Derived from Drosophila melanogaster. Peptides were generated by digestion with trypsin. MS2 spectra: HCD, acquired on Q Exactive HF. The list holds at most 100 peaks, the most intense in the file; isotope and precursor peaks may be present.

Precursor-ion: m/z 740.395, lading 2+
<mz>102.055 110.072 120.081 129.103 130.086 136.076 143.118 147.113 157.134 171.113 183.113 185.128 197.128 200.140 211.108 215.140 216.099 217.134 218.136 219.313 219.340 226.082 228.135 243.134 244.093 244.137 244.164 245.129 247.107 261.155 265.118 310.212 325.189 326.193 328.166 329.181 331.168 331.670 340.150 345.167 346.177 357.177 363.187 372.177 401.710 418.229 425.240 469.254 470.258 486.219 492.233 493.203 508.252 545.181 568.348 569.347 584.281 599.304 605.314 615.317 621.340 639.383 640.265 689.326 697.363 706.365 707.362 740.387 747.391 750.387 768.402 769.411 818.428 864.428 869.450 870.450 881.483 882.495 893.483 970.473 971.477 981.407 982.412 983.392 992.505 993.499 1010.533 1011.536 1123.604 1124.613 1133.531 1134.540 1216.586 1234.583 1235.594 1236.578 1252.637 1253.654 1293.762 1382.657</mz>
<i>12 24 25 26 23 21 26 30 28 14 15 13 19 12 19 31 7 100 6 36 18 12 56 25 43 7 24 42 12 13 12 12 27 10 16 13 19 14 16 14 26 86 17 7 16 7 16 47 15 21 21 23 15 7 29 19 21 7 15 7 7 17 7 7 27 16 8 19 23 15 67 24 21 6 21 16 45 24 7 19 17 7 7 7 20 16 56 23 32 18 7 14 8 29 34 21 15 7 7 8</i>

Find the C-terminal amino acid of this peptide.
The residue is lysine (K).

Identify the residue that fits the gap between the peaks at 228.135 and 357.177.
The gap equals 129.042 and corresponds to glutamate (E), which has a residue mass of 129.043.

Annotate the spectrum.
102.055 is imm. E, 110.072 is imm. H, 129.103 is y1-H2O, 130.086 is y1-NH3, 147.113 is y1, 200.140 is a2, 211.108 is b2-NH3, 228.135 is b2, 261.155 is y2, 329.181 is a3, 340.150 is b3-NH3, 357.177 is b3, 372.177 is int. ELE, 469.254 is y4, 470.258 is y4 M+1, 486.219 is int. NELE, 584.281 is y5, 599.304 is b5, 697.363 is y6, 750.387 is y7-H2O, 768.402 is y7, 769.411 is y7 M+1, 881.483 is y8, 992.505 is y9-H2O, 1010.533 is y9, 1011.536 is y9 M+1, 1123.604 is y10, 1124.613 is y10 M+1, 1252.637 is y11

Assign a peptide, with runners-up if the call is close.
INELEIALDHANK
Estimated probability: 0.99
Not ruled out: -

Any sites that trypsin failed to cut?
No.

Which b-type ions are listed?
b2, b3 and b5.

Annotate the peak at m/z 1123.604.
It is y10 at m/z 1123.604: the last 10 residues (LEIALDHANK), charge 1+.

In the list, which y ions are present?
y1, y2, y4, y5, y6, y7, y8, y9, y10 and y11.